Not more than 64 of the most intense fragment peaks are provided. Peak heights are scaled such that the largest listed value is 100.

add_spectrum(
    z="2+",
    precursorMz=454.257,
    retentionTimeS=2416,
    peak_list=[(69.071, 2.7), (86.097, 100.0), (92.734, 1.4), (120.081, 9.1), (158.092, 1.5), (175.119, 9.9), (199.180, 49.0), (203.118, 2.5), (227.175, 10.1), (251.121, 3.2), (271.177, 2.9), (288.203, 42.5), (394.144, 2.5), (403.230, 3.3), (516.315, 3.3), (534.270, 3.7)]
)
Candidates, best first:
1. IIFMDLR, high
Matched intensity: 95%; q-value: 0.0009; Precursor neutral mass: 906.499 Da; Order not shown by the fragments: none
Annotation: 86.097: imm. L/I, 120.081: imm. F, 158.092: y1-NH3, 175.119: y1, 199.180: a2, 227.175: b2, 271.177: y2-NH3, 288.203: y2, 394.144: int(FMD), 403.230: y3, 534.270: y4

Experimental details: For digestion, trypsin was used. Mass spectrometer: Q Exactive.